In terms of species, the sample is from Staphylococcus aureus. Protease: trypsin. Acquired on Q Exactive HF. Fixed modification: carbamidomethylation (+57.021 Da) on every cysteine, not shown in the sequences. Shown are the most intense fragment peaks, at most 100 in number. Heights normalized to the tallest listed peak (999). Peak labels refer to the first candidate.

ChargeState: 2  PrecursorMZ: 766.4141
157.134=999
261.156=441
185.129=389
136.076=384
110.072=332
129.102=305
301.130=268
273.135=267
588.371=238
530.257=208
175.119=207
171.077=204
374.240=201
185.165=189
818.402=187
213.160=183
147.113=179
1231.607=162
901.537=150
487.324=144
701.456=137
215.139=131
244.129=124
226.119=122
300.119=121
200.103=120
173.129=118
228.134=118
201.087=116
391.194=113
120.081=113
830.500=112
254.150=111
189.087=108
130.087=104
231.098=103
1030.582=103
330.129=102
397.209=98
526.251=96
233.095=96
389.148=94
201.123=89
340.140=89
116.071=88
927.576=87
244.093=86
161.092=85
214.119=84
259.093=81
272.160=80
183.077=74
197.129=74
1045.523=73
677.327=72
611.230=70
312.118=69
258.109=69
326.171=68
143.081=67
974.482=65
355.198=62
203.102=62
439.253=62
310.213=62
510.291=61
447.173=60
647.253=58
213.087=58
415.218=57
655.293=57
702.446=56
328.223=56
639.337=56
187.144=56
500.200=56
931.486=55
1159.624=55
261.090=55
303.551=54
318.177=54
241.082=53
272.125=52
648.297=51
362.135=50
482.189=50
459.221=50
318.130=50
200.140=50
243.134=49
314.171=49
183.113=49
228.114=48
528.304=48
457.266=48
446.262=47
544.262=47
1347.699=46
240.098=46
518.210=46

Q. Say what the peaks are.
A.
147.113 y1 +K
261.156 y2 +N
374.240 y3 +I
487.324 y4 +L
588.371 y5 +T
701.456 y6 +I
830.500 y7 +E
901.537 y8 +A
1030.582 y9 +E
1159.624 y10 +E
1347.699 y12 +ST
185.129 b2 +AI
272.160 b3 +S
129.102 y1-18
130.087 y1-17
244.129 y2-17
254.150 b3-18
355.198 b4-18
157.134 a2
300.119 int. STE-18
310.213 int. ITL-18
312.118 int. EEA-18
314.171 int. AEI
318.130 int. STE
328.223 int. ITL
330.129 int. EEA
415.218 int. AEIT
447.173 int. STEE
457.266 int. EITL

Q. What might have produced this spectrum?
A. AISTEEAEITLINK, very high, 99%
Further peaks fit a co-eluting peptide: MEQINIQFPDGNK/2 at m/z 767.37, with b2 261.090, y3 318.177, b3 389.148, y5 530.257, y6 677.327